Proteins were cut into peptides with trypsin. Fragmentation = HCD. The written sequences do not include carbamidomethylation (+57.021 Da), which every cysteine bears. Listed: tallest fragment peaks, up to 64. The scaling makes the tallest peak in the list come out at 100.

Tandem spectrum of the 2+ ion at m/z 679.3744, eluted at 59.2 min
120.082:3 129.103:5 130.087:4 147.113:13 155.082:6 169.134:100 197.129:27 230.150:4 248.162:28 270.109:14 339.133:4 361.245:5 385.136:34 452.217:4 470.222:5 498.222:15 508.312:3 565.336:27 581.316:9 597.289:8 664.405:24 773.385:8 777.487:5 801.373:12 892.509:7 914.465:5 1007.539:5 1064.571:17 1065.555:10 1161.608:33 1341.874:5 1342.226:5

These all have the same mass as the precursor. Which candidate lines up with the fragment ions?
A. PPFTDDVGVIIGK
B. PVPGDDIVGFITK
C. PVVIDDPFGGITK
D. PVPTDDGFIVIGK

B, that is, PVPGDDIVGFITK. The b and y ion matches total 1 for A, 13 for B, 6 for C and 5 for D.

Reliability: secure, 99%
What each peak is: 147.113: y1, 248.162: y2, 361.245: y3, 508.312: y4, 565.336: y5, 664.405: y6, 777.487: y7, 892.509: y8, 1007.539: y9, 1064.571: y10, 1161.608: y11, 581.316: y11^2+, 197.129: b2, 129.103: y1-H2O, 130.087: y1-NH3, 230.150: y2-H2O, 169.134: a2, 155.082: int. PG, 270.109: int. PGD, 385.136: int. PGDD, 498.222: int. PGDDI, 597.289: int. PGDDIV, 120.082: imm F